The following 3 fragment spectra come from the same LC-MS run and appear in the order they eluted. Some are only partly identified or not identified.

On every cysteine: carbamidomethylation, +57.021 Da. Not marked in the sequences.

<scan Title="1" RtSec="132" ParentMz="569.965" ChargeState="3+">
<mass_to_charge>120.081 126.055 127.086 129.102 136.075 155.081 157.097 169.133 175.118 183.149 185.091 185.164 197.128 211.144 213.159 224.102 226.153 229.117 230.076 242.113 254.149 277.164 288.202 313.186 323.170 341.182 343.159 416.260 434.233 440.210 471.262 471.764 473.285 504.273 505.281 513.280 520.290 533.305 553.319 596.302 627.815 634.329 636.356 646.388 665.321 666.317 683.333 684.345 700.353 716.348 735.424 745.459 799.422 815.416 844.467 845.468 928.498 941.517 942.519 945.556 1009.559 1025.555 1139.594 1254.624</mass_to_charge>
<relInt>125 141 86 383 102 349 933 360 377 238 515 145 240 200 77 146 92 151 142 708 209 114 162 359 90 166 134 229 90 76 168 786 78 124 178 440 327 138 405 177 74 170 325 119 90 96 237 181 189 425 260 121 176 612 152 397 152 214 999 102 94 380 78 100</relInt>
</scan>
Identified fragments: 175.12 y1; 288.20 y2; 416.26 y3; 553.32 y4; 277.16 y4^2; 700.35 y5; 799.42 y6; 1025.56 y8; 513.28 y8^2; 1139.59 y9; 1254.62 y10; 627.82 y10^2; 185.09 b2; 242.11 b3; 341.18 b4; 683.33 b7; 636.36 y5-64; 735.42 y6-64; 224.10 b3-18; 323.17 b4-18; 665.32 b7-18; 157.10 a2; 313.19 a4; 254.15 int PGV; 343.16 int IDN; 596.30 int PGVIDN
Proposed sequence: SPGVIDNP(ox)LVM(ox)HQLR
Confidence: 0.45
Lower-ranked matches: other, 0.55

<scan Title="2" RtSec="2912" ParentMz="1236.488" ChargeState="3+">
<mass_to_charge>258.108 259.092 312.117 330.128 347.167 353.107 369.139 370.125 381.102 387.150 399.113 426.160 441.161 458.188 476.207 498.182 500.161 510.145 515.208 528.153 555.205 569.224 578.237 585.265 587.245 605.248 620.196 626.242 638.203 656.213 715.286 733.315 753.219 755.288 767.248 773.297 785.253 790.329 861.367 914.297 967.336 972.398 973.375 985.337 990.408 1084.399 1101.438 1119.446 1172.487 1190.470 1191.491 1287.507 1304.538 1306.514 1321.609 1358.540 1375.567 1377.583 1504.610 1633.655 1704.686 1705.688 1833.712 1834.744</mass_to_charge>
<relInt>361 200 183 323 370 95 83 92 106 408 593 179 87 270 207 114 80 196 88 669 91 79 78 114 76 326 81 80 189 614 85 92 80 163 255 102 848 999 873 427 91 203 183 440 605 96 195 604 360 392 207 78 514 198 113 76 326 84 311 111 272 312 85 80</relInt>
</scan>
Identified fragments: 347.17 y3; 476.21 y4; 605.25 y5; 733.32 y6; 790.33 y7; 861.37 y8; 990.41 y9; 1119.45 y10; 1190.47 y11; 1304.54 y12; 1375.57 y13; 1504.61 y14; 1633.66 y15; 1704.69 y16; 1833.71 y17; 1101.44 b10; 587.25 y5-18; 773.30 y7-17; 387.15 y7-17^2; 972.40 y9-18; 973.38 y9-17; 1172.49 y11-18; 1287.51 y12-17; 1358.54 y13-17; 399.11 b4-17; 528.15 b5-17; 656.21 b6-17; 785.25 b7-17; 914.30 b8-17; 985.34 b9-17; 1084.40 b10-17; 258.11 int EQ; 259.09 int EE; 312.12 int EEA-18; 330.13 int EEA; 458.19 int QEEA; 1705.69 y16 isotope
Proposed sequence: QDGDEQEEAVEEEAGGEAEAEEANAEEAGQEEDGR with an M+1 precursor
Confidence: 0.65
Lower-ranked matches: Q(deam)DGDEQEEAVEEEAGGEAEAEEANAEEAGQEEDGR, 0.20
Either deamidation, or the instrument picked a heavier isotope.

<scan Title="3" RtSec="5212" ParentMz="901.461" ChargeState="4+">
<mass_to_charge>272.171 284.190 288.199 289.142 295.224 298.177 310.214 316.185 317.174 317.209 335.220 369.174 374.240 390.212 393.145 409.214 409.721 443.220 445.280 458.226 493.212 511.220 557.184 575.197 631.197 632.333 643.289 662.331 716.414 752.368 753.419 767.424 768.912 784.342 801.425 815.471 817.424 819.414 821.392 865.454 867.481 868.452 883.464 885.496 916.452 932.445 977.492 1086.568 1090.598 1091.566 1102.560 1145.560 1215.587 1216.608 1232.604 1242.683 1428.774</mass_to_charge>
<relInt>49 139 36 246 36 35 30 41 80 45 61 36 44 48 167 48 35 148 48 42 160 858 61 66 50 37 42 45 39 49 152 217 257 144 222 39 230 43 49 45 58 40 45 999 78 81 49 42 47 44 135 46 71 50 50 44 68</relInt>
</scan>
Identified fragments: 374.24 y3; 445.28 y4; 801.43 y7; 916.45 y8; 1086.57 y10; 1215.59 y11; 784.34 b6
Proposed sequence: VM(ox)CTYLITSVTSLTEELTITIEGIDPQMANLK with an M+2 precursor
Confidence: 0.45
Lower-ranked matches: VMCTYLITSVTSLTEELTITIEGIDPQM(ox)ANLK with an M+2 precursor, 0.15; other, 0.40
The site of the modification is ambiguous.

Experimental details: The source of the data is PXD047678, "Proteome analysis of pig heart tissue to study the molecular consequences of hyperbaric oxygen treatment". Sample: Sus scrofa domesticus. Experimental condition: material: heart tissue (left ventricle); treatment: control (normobaric ventilation); extract: Triton X-100 soluble supernatant. Digested with trypsin. Spectra were acquired by HCD fragmentation; the instrument was Q Exactive.